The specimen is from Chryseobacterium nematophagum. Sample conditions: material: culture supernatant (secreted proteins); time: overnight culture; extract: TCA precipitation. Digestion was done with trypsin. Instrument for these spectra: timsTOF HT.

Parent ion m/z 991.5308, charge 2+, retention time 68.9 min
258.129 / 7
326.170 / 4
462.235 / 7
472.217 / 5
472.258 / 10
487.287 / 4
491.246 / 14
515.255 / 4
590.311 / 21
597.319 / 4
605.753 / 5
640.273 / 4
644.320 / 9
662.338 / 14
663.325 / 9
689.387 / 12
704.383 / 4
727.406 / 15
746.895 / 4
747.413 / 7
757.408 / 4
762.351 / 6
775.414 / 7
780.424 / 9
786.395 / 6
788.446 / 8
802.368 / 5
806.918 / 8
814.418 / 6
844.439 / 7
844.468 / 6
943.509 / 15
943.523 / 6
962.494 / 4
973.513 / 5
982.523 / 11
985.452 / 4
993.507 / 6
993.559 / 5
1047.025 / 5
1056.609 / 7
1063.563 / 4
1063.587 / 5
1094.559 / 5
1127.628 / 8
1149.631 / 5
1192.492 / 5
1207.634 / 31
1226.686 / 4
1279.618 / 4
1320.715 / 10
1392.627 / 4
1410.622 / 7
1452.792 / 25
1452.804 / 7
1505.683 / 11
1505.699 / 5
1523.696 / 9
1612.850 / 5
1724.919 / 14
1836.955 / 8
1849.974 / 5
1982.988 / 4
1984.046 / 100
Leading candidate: AWLSGFLGSAGFVVVTQDK
Match confidence: 0.99
Modifications: none
Formula: C93H140N22O26
Precursor error: +8.1 ppm
Share of listed intensity explained: 30%
Bonds covered: 9 of 18
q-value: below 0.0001
Protein match: Aminopeptidase P family protein (D1632_08100, A0A3M7LA11)
Residues: 43-61
Species: Chryseobacterium nematophagum
Observed mass: 1981.047 Da
Order not fixed by the main ion series: A1-W2, L3-G5, G8-S9, A10-F12, T16-K19
Fragment annotation: 491.246: y4 | 590.311: y5 | 689.387: y6 | 788.446: y7 | 1063.587: y10 | 1207.634: y12 | 1320.715: y13 | 1724.919: y17 | 258.129: b2 | 515.255: b5 | 662.338: b6 | 775.414: b7 | 644.320: b6-H2O | 757.408: b7-H2O | 814.418: b8-H2O | 982.523: prec-H2O^2